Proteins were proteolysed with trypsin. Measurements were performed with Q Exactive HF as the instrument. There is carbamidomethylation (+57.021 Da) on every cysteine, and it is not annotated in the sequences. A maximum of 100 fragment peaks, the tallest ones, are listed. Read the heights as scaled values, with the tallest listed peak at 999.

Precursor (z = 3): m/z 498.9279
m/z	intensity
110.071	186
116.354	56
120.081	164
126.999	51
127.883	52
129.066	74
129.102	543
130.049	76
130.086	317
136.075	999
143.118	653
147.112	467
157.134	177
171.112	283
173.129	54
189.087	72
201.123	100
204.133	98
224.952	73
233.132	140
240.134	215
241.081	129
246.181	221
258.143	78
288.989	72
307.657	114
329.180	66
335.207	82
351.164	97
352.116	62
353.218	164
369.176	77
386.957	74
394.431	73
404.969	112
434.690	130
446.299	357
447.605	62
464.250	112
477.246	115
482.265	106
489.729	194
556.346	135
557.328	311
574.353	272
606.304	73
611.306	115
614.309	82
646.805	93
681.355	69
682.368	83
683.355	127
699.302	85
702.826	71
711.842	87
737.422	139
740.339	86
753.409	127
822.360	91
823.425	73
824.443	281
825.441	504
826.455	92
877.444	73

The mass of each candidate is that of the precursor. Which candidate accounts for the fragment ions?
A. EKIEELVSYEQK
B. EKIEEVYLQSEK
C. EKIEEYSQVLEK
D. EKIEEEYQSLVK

The answer is D. Compare the matched b and y ions: 3 for A, 3 for B, 3 for C and 7 for D.

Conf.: very high, 99%
Fragment ions:
147.112 y1
246.181 y2
446.299 y4
574.353 y5
737.422 y6
683.355 y11²⁺
258.143 b2
129.102 y1-H2O
130.086 y1-NH3
556.346 y5-H2O
557.328 y5-NH3
240.134 b2-H2O
353.218 b3-H2O
482.265 b4-H2O
611.306 b5-H2O
740.339 b6-H2O
329.180 int(QSL)
136.075 immonium Y